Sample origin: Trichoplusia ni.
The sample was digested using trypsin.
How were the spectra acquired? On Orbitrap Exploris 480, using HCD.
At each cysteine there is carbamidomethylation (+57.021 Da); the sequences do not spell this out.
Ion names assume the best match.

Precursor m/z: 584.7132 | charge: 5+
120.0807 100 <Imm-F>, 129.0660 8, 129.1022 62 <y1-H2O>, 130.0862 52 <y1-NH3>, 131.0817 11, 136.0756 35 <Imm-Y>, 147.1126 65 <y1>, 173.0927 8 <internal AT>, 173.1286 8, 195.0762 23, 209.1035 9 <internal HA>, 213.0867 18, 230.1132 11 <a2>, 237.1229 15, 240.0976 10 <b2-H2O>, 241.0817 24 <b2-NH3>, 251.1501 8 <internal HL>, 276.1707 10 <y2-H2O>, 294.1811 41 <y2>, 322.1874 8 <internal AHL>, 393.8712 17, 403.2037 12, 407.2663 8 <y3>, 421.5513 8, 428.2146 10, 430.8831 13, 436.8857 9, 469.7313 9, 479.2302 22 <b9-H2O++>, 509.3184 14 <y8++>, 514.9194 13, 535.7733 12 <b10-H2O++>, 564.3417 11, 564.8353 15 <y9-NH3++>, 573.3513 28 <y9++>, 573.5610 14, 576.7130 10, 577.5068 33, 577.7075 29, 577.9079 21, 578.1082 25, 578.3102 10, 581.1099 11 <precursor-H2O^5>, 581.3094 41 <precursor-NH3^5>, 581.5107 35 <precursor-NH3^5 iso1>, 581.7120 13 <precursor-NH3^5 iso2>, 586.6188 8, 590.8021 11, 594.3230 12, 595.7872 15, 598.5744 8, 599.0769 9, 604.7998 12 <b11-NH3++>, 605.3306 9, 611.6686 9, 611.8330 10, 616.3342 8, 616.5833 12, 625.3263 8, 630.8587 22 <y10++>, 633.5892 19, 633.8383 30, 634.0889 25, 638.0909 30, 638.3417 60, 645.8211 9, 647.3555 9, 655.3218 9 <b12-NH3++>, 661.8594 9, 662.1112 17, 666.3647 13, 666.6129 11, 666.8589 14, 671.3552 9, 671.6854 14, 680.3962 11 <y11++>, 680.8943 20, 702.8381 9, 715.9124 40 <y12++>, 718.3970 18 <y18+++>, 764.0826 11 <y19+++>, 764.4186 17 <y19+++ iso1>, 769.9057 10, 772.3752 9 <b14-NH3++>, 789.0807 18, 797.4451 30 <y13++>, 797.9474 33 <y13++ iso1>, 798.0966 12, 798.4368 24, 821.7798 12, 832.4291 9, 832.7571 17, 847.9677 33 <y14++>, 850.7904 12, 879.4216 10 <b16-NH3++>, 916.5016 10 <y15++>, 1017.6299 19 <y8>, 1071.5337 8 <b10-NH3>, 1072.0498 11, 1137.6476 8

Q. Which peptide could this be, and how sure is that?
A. QELSATHAHLHTYAVDQPLRLMIFK
How sure: 0.99

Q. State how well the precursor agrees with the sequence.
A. The theoretical value, m/z 584.7118, yields a relative error of +2.4 ppm.

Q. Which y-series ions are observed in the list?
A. y1, y2, y3, y8, y9, y10, y11, y12, y13, y14, y15, y18 and y19.

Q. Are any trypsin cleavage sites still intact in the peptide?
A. Missed after R20; count 1.

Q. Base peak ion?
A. Assignment for m/z 120.0807: Imm-F, i.e. the immonium ion of phenylalanine.